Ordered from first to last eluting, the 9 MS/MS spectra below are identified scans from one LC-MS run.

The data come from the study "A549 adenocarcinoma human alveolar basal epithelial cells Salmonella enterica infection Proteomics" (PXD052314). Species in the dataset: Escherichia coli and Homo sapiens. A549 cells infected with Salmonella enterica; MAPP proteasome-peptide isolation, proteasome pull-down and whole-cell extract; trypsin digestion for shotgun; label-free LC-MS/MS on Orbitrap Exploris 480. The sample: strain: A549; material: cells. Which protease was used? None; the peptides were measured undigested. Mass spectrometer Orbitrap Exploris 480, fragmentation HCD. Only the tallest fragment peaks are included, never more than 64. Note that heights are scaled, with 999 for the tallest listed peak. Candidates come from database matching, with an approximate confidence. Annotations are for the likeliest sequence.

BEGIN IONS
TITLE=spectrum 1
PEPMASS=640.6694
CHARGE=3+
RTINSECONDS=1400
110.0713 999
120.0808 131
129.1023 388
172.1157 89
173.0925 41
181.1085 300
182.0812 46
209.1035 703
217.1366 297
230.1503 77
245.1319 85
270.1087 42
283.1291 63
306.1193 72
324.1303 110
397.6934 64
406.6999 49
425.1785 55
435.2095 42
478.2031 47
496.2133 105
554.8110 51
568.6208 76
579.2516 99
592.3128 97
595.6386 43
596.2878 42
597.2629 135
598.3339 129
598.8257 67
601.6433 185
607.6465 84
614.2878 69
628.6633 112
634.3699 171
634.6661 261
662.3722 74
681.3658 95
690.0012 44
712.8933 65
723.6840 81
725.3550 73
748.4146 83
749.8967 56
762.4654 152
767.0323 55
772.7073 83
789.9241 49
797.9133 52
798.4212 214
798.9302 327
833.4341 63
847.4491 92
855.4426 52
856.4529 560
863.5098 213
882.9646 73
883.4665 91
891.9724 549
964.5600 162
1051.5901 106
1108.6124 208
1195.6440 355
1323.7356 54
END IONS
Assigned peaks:
634.3699,y5
762.4654,y6
863.5098,y7
964.5600,y8
1051.5901,y9
1108.6124,y10
554.8110,y10(2+)
1195.6440,y11
1323.7356,y12
662.3722,y12(2+)
712.8933,y13(2+)
748.4146,y14(2+)
856.4529,y16(2+)
891.9724,y17(2+)
209.1035,b2
324.1303,b3
425.1785,b4
496.2133,b5
597.2629,b6
725.3550,b7
406.6999,b8(2+)
435.2095,b9(2+)
847.4491,y16-18(2+)
882.9646,y17-18(2+)
883.4665,y17-17(2+)
306.1193,b3-18
478.2031,b5-18
579.2516,b6-18
397.6934,b8-18(2+)
181.1085,a2
634.6661,parent-18(3+)
173.0925,int TA
230.1503,int TK
110.0713,imm(H)
120.0808,imm(F)
Putative peptide: HADTATKSGSTTKNRFVV
Match confidence: high, 99%
Lower-ranked matches: n/a

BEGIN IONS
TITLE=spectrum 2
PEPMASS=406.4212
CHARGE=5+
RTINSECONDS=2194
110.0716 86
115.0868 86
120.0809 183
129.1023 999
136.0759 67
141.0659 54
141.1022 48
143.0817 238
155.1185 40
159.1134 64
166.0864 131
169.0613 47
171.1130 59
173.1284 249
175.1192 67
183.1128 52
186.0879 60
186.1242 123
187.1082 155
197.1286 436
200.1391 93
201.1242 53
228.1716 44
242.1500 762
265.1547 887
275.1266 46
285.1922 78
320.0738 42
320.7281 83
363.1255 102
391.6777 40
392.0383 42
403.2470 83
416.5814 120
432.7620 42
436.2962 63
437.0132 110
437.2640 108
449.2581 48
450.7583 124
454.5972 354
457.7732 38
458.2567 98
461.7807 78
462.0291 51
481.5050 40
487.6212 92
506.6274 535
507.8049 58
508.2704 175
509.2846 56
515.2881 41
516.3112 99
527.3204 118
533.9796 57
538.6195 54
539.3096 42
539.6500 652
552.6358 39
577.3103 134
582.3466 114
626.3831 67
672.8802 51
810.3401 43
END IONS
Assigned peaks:
159.1134,y3(2+)
516.3112,y9(2+)
515.2881,y13(3+)
577.3103,y15(3+)
186.0879,b2
228.1716,y2-18
169.0613,b2-17
110.0716,imm(H)
120.0809,imm(F)
Putative peptide: ANLGEHEFVEEKTKVAKV
Match confidence: fairly high, 90%
Lower-ranked matches: n/a

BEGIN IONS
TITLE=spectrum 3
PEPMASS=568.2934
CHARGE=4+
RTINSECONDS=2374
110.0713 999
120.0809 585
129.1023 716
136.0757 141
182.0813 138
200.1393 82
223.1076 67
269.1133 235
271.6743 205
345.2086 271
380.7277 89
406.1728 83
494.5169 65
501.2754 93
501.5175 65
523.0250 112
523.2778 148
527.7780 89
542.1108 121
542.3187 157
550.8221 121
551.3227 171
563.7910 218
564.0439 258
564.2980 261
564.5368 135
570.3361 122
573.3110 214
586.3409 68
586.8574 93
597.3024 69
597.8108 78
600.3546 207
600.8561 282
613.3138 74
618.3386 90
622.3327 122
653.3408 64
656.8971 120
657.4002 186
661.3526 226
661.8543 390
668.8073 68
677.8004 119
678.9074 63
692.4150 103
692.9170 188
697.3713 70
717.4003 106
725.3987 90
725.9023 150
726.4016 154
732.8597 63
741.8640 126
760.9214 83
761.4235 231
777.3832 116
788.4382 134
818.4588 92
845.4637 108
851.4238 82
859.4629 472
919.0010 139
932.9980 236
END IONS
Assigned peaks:
182.0813,y1
269.1133,y2
406.1728,y3
741.8640,y13(2+)
777.3832,y14(2+)
570.3361,b5
717.4003,b6
788.4382,b7
859.4629,b16(2+)
573.3110,b16(3+)
932.9980,b17(2+)
622.3327,b17(3+)
668.8073,y12-18(2+)
732.8597,y13-18(2+)
563.7910,parent-18(4+)
200.1393,int AK
110.0713,imm(H)
120.0809,imm(F)
136.0757,imm(Y)
564.0439,parent-18(4+)+i
564.2980,parent-18(4+)+2i
Putative peptide: RKEGVFAKEVRTGGMAFHSY
Match confidence: fairly high, 90%
Lower-ranked matches: n/a

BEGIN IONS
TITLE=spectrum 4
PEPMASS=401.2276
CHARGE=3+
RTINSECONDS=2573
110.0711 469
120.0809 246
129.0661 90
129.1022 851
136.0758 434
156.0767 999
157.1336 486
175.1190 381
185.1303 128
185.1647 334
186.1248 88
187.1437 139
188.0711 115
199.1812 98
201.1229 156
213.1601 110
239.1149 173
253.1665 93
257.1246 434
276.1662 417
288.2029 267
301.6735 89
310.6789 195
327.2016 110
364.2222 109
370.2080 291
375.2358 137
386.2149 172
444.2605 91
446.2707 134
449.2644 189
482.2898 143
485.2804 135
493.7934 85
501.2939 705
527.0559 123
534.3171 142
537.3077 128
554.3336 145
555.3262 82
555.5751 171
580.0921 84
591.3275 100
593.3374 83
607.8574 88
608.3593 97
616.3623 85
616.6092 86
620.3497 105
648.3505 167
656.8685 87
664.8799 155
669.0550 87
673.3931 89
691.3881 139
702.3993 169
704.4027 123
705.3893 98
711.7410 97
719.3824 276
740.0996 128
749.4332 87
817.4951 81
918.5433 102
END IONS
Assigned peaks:
156.0767,y1
257.1246,y2
370.2080,y3
554.3336,y5
537.3077,y9(2+)
129.0661,b2
386.2149,b4
485.2804,b5
648.3505,b6
719.3824,b7
239.1149,y2-18
620.3497,a6
691.3881,a7
110.0711,imm(H)
136.0758,imm(Y)
Putative peptide: GATRVYAILTH
Match confidence: high, 99%
Lower-ranked matches: n/a

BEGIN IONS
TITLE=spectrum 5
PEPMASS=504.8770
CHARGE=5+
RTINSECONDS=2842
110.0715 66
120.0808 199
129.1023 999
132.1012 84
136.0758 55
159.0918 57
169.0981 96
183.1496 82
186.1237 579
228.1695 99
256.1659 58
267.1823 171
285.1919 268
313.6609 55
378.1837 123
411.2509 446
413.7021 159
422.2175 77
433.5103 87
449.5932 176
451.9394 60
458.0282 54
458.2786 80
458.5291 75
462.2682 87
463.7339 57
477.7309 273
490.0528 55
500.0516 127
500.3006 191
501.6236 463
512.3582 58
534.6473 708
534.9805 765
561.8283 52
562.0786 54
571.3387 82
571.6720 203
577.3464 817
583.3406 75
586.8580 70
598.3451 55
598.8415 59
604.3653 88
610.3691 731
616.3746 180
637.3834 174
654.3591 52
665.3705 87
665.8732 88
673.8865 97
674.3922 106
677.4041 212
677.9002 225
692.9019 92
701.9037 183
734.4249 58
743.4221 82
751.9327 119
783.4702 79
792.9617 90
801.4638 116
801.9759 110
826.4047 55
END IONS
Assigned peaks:
132.1012,y1
616.3746,y5
677.4041,y11(2+)
451.9394,y11(3+)
734.4249,y12(2+)
313.6609,b5(2+)
378.1837,b6(2+)
826.4047,b7
413.7021,b7(2+)
477.7309,b8(2+)
422.2175,b11(3+)
110.0715,imm(H)
120.0808,imm(F)
159.0918,imm(W)
677.9002,y11(2+)+i
Putative peptide: RAFHNEAQVNPERKNLKWIGL
Match confidence: fairly high, 90%
Lower-ranked matches: n/a

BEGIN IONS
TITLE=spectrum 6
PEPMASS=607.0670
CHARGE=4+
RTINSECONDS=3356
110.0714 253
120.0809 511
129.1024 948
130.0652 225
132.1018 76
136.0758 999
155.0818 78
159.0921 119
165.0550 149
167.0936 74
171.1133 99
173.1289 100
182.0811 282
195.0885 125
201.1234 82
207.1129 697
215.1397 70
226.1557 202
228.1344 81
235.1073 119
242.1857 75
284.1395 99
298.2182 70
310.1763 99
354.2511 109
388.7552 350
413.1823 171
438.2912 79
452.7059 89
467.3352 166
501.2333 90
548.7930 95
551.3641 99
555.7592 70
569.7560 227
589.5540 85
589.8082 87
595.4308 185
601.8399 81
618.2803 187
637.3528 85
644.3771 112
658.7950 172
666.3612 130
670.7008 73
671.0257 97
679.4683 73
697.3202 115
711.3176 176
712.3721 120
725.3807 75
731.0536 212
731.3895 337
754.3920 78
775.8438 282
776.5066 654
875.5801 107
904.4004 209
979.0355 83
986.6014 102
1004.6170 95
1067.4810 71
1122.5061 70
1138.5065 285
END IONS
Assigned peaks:
182.0811,y1
310.1763,y2
776.5066,y6
388.7552,y6(2+)
875.5801,y7
438.2912,y7(2+)
1004.6170,y8
644.3771,y10(2+)
666.3612,y16(3+)
731.0536,y18(3+)
235.1073,b2
904.4004,b8
452.7059,b8(2+)
1138.5065,b10
569.7560,b10(2+)
618.2803,b11(2+)
711.3176,b12(2+)
775.8438,b13(2+)
986.6014,y8-18
207.1129,a2
167.0936,int GH-28
195.0885,int GH
226.1557,int PK
242.1857,int KL
284.1395,int PW
354.2511,int PKK
413.1823,int PWE
467.3352,int PKKL
595.4308,int PKKLK
110.0714,imm(H)
120.0809,imm(F)
136.0758,imm(Y)
159.0921,imm(W)
731.3895,y18(3+)+i
Putative peptide: AYGHFGRDSFPWEVPKKLKY
Match confidence: high, 99%
Lower-ranked matches: n/a

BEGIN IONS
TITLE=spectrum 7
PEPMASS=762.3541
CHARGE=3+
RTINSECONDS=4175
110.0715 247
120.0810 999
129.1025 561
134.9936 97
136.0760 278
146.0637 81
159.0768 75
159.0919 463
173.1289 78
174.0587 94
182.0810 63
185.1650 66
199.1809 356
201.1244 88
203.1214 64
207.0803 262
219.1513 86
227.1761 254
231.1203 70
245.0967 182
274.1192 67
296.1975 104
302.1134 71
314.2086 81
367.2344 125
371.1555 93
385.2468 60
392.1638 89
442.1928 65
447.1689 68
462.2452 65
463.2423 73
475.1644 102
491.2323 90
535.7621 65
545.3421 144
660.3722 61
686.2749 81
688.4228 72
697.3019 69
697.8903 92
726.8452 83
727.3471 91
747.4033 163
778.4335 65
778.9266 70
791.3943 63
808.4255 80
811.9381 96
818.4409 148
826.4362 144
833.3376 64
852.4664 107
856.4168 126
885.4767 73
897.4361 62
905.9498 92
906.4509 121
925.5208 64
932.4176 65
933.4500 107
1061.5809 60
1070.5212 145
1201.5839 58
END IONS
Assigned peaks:
545.3421,y5
660.3722,y6
747.4033,y7
818.4409,y8
1201.5839,y12
726.8452,y14(2+)
856.4168,y16(2+)
905.9498,y17(2+)
174.0587,b1
475.1644,b3
897.4361,y17-17(2+)
146.0637,a1
447.1689,a3
110.0715,imm(H)
159.0919,imm(W)
727.3471,y14(2+)+i
906.4509,y17(2+)+i
Putative peptide: [Acetyl]-MDWVMKHNGPNDASDGTVRL
Match confidence: high, 99%
Lower-ranked matches: n/a

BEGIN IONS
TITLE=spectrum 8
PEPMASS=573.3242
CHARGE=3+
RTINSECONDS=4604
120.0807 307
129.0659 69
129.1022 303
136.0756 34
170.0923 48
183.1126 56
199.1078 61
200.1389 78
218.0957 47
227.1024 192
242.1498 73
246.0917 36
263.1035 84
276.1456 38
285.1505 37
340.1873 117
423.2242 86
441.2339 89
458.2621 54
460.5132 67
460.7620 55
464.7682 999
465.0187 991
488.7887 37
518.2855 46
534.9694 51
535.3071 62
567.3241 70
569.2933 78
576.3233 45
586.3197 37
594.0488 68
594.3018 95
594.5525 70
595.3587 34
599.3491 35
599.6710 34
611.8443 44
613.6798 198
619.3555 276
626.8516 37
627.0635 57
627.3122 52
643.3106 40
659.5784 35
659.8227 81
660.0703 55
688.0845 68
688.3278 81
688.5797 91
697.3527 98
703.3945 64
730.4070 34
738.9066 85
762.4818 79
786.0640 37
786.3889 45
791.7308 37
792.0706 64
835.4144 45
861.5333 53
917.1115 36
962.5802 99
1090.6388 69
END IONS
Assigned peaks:
861.5333,y7
962.5802,y8
1090.6388,y9
595.3587,y10(2+)
703.3945,y12(2+)
738.9066,y13(2+)
129.0659,b2
242.1498,b3
730.4070,y13-17(2+)
567.3241,parent-18(3+)
120.0807,imm(F)
Putative peptide: AGLATDVQTVAQRLKF
Match confidence: fairly high, 90%
Lower-ranked matches: n/a

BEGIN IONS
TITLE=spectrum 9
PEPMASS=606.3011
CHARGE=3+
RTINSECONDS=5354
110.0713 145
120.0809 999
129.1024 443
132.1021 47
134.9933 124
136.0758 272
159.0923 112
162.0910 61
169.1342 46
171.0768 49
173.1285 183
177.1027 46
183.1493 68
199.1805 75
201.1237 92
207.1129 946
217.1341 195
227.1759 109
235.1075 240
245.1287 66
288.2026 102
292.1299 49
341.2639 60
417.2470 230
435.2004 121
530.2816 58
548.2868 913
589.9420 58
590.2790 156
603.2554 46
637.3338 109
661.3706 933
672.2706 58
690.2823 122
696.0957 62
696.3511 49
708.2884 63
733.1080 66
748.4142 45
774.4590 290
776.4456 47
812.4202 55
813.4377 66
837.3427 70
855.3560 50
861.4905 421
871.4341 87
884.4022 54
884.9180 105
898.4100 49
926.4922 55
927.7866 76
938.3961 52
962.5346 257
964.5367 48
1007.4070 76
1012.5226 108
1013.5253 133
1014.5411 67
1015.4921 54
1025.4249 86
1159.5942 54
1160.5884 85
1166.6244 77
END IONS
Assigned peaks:
132.1021,y1
288.2026,y2
417.2470,y3
548.2868,y4
661.3706,y5
774.4590,y6
861.4905,y7
962.5346,y8
1166.6244,y10
235.1075,b2
292.1299,b3
708.2884,b9
855.3560,b10
530.2816,y4-18
690.2823,b9-18
837.3427,b10-18
938.3961,b11-18
1025.4249,b12-18
207.1129,a2
173.1285,int SL-28
199.1805,int LL-28
201.1237,int SL
227.1759,int LL
120.0809,imm(F)
Putative peptide: SFGGGTGSGFTSLLMERL
Match confidence: high, 99%
Lower-ranked matches: n/a